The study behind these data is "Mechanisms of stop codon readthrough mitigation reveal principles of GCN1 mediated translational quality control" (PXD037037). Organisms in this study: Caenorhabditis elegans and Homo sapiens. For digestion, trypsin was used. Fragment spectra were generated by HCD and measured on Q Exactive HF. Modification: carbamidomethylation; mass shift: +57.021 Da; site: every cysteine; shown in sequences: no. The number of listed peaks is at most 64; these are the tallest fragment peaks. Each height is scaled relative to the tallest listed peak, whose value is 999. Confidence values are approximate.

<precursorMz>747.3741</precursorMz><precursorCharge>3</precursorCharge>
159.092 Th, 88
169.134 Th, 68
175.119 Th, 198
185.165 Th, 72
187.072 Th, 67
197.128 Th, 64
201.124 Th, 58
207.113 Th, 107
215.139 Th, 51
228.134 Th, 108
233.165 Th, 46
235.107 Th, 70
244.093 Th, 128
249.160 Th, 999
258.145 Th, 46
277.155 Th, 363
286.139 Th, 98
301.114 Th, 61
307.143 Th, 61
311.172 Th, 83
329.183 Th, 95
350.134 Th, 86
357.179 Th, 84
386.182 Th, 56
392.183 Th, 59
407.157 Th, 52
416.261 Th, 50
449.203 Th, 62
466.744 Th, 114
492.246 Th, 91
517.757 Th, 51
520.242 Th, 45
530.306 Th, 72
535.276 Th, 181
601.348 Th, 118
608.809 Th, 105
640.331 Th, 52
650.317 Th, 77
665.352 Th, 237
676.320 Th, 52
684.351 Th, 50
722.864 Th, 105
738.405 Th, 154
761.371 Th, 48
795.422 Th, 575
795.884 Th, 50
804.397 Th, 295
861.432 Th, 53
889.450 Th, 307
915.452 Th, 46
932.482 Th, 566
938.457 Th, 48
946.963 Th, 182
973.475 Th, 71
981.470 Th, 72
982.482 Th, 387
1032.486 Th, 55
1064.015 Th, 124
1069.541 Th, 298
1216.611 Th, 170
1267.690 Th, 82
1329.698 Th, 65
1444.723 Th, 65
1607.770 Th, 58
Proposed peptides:
* IYADGIYDLFHHGHANQLR [firm]
Calculated monoisotopic mass: 2239.0923 Da
Share of listed intensity explained: 81%
Bond coverage: 17 of 18
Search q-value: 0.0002
Protein match: Putative choline-phosphate cytidylyltransferase (pcyt-1, P49583)
Precursor neutral mass: 2239.100 Da
What each peak is:
159.092 Th, 88 "n/a"
169.134 Th, 68 "n/a"
175.119 Th, 198 "y1"
185.165 Th, 72 "n/a"
187.072 Th, 67 "AD internal"
197.128 Th, 64 "n/a"
201.124 Th, 58 "n/a"
207.113 Th, 107 "YA-CO internal"
215.139 Th, 51 "n/a"
228.134 Th, 108 "n/a"
233.165 Th, 46 "n/a"
235.107 Th, 70 "YA internal"
244.093 Th, 128 "ADG internal"
249.160 Th, 999 "a2"
258.145 Th, 46 "n/a"
277.155 Th, 363 "b2"
286.139 Th, 98 "DGI internal"
301.114 Th, 61 "n/a"
307.143 Th, 61 "n/a"
311.172 Th, 83 "n/a"
329.183 Th, 95 "n/a"
350.134 Th, 86 "YAD internal"
357.179 Th, 84 "ADGI internal"
386.182 Th, 56 "n/a"
392.183 Th, 59 "IYD internal"
407.157 Th, 52 "YADG internal"
416.261 Th, 50 "y3"
449.203 Th, 62 "DGIY internal"
466.744 Th, 114 "y8(2+)"
492.246 Th, 91 "a5"
517.757 Th, 51 "n/a"
520.242 Th, 45 "b5"
530.306 Th, 72 "y4"
535.276 Th, 181 "y9(2+)"
601.348 Th, 118 "y5"
608.809 Th, 105 "y10(2+)"
640.331 Th, 52 "n/a"
650.317 Th, 77 "n/a"
665.352 Th, 237 "y11(2+)"
676.320 Th, 52 "n/a"
684.351 Th, 50 "n/a"
722.864 Th, 105 "y12(2+)"
738.405 Th, 154 "y6"
761.371 Th, 48 "n/a"
795.422 Th, 575 "y7"
795.884 Th, 50 "y13-NH3(2+)"
804.397 Th, 295 "y13(2+)"
861.432 Th, 53 "n/a"
889.450 Th, 307 "y15(2+)"
915.452 Th, 46 "y8-NH3"
932.482 Th, 566 "y8"
938.457 Th, 48 "y16-NH3(2+)"
946.963 Th, 182 "y16(2+)"
973.475 Th, 71 "y17-H2O(2+)"
981.470 Th, 72 "n/a"
982.482 Th, 387 "y17(2+)"
1032.486 Th, 55 "n/a"
1064.015 Th, 124 "y18(2+)"
1069.541 Th, 298 "y9"
1216.611 Th, 170 "y10"
1267.690 Th, 82 "n/a"
1329.698 Th, 65 "y11"
1444.723 Th, 65 "y12"
1607.770 Th, 58 "n/a"